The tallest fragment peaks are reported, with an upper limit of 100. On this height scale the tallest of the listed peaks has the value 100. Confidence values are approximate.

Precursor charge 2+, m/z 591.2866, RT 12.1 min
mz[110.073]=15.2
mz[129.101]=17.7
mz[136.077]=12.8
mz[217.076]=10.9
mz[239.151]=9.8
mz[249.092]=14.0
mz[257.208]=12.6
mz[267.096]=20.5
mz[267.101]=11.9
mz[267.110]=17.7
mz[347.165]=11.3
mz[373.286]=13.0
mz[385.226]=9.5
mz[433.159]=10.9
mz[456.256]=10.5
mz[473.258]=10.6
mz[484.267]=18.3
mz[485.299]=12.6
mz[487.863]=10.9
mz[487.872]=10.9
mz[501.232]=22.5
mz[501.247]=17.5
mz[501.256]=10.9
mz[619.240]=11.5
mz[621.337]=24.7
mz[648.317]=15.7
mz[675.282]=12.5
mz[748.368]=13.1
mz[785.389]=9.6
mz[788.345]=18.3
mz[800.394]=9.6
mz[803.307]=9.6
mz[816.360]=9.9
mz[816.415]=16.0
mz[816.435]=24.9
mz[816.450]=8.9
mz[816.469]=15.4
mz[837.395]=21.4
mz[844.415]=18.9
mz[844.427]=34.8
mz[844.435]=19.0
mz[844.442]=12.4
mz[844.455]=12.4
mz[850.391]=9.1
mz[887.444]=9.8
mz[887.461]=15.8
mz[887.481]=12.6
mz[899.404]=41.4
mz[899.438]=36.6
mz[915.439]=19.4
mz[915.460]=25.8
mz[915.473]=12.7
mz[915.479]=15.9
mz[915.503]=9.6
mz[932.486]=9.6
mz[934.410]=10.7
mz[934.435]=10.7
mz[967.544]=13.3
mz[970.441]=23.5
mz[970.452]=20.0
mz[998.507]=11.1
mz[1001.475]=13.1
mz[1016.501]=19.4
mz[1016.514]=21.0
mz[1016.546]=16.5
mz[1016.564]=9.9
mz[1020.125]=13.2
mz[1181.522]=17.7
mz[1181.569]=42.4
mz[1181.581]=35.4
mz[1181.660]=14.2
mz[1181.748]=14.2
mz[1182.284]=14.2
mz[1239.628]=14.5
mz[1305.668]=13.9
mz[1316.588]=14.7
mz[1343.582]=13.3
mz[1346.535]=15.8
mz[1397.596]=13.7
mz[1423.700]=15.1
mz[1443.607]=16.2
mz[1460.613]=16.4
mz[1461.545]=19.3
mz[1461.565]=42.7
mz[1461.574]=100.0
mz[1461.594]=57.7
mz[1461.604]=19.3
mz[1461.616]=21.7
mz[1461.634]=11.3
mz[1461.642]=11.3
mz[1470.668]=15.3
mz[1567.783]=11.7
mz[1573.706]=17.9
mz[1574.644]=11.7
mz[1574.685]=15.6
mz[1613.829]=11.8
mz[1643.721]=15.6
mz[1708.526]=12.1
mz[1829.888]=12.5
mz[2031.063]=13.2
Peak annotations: {"y(2)": 267.101, "b(4)": 501.247, "b(5)": 648.317, "b(7)": 844.435, "b(8)": 915.473, "b(9)": 1016.514, "y(2)-18": 249.092, "b(9)-18": 998.507, "a(7)": 816.435, "a(8)": 887.481, "p": 1181.569}
Peptide: SEQRFPVATM[+15.9949]
Reliability: very likely, 90%
Other candidates: none close
Calculated monoisotopic mass: 1180.5547 Da
Bond coverage: 5 of 9
Protein's organism: Homo sapiens
Neutral mass: 1180.559 Da
Order taken from the database: S1-R4, P6-V7

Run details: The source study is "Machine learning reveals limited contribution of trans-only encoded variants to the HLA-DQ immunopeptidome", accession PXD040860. The sample analysed here came from Homo sapiens. The sample: run type: fraction series; strain: IHW09084; material: HLA-homozygous B lymphoblastoid cells; medium: RPMI with 15% fetal bovine serum and sodium pyruvate; extract: HLA-DQ-bound peptides (SPVL3 antibody affinity eluate); fraction: RP-HPLC fraction 20. Digestion protocol: none (no protease). The mass spectrometer was TripleTOF 5600.